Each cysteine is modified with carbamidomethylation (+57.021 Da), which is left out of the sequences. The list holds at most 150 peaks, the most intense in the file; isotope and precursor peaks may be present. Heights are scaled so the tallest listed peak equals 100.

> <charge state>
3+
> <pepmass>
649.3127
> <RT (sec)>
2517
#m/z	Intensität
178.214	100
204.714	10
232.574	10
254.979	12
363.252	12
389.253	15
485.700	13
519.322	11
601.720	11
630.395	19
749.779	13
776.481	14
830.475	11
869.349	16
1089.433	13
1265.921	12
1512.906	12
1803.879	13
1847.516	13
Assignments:
389.25: y2
485.70: b8-H2O^2
630.40: y4
830.48: y6
869.35: b7-H2O
Leading candidate: EFTDHQETQAELQK[GG]K (confidence 60%)
Precursor neutral mass: 1944.916 Da

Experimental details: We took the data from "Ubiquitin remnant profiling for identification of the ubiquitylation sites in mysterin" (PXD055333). This one is from Homo sapiens. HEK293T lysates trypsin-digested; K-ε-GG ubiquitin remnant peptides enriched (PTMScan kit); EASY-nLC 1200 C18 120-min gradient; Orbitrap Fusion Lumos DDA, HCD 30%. Recorded for this sample: strain: HEK293T; material: cells; genotype: mysterin RING finger mutant (H4014N) overexpression; extract: K-ε-GG ubiquitin remnant peptide enrichment. Proteins were proteolysed with trypsin. Fragmentation by HCD; spectra measured on Orbitrap Fusion Lumos.